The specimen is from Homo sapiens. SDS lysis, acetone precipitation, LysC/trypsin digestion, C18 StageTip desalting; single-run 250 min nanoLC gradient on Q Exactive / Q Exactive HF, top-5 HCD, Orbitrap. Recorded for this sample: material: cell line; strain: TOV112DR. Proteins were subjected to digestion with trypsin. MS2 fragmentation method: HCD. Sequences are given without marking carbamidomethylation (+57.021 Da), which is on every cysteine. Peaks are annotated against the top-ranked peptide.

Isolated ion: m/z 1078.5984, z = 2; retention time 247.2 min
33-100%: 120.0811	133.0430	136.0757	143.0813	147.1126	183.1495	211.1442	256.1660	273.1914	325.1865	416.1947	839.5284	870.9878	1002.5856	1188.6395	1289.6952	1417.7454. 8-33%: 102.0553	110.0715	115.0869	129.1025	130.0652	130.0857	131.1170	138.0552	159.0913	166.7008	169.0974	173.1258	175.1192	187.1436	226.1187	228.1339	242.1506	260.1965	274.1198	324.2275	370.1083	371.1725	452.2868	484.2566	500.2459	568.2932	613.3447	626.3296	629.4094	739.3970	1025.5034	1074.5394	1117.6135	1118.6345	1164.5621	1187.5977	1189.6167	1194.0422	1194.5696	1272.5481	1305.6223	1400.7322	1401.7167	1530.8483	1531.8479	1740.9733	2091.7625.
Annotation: {"y1+ +K": 147.1126, "y2+ +I": 260.1965, "y6+": 629.4094, "y8+ +PI": 839.5284, "y9+ +Y": 1002.5856, "y10+ +D": 1117.6135, "y11+ +A": 1188.6395, "y12+ +T": 1289.6952, "y13+ +Q": 1417.7454, "y14+ +I": 1530.8483, "y16+ +PI": 1740.9733, "y16++": 870.9878, "b1+ +(carb)-V": 143.0813, "b2+ +L": 256.1660, "b3+ +C": 416.1947, "b5+ +PI": 626.3296, "y1-H2O+": 129.1025, "y1-NH3+": 130.0857, "y13-NH3+": 1400.7322, "a1+": 115.0869, "internal-PI-CO": 183.1495, "internal-PI": 211.1442, "internal-IN": 228.1339, "internal-IQ": 242.1506, "internal-LC": 274.1198, "internal-PII": 324.2275, "internal-PIN": 325.1865, "internal-LCP": 371.1725, "internal-PIIQ": 452.2868, "internal-LCPI": 484.2566, "immonium C(cam)": 133.0430, "immonium Y": 136.0757, "y14+ isotope": 1531.8479}
Possible identities:
#1 (carb)-VLCPIIQTADYPINLAAIK	firm
Modified residues: carbamylation on the N-terminus
Theoretical neutral mass: 2155.1711 Da
Mass error: +5.2 ppm
Matched intensity: 64%
Observed mass: 2155.182 Da
Order taken from the database: P4-I5, P12-I13, N14-A17